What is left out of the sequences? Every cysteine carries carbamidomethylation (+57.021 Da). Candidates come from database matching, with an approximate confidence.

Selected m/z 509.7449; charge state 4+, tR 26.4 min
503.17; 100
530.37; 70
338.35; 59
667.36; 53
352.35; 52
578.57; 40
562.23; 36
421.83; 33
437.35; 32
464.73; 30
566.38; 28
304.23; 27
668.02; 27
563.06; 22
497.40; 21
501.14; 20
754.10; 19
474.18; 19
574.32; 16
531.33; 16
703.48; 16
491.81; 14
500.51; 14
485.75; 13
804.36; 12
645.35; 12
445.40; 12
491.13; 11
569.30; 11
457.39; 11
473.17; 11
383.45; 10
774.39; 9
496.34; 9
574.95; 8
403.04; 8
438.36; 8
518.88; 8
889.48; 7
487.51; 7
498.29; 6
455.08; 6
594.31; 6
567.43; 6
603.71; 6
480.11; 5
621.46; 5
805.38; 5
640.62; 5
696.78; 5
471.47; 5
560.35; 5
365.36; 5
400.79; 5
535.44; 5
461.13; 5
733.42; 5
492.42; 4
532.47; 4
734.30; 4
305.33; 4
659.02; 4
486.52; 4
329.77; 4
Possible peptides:
1. ARPSPGHPLPHDEDPEER 0.99
Modified residues: none | Precursor error: -0.1 ppm | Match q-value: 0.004 | Neutral mass: 2034.950 Da
Matched peaks: b14+++ = 503.17, y4 = 530.37, y11++ = 667.36, b7++ = 352.35, b16+++ = 578.57, y9++ = 562.23, b12+++ = 421.83, b13+++ = 464.73, b6 = 566.38, y2 = 304.23, b14++ = 754.10, b11++ = 574.32, y4 13C = 531.33, b7 = 703.48, y5 = 645.35, y7++ or y11+++ = 445.40, b9++ = 457.39, b11+++ = 383.45, y6 = 774.39, y7 = 889.48, b6 13C = 567.43, b5-NH3 = 492.42

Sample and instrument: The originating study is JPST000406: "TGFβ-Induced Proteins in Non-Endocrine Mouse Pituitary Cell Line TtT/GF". Sample species: Mus musculus. TtT/GF cells SILAC-labelled (light Arg/Lys vs 13C6 Arg/Lys); vehicle (light) mixed with TGFβ or SB431542 (heavy) samples; proteins fractionated into about 24 fractions; LC-MS/MS on LTQ Orbitrap. The enzyme used for digestion was trypsin. Data acquired on LTQ Orbitrap. The fragment scans are low resolution (about ±0.5 m/z).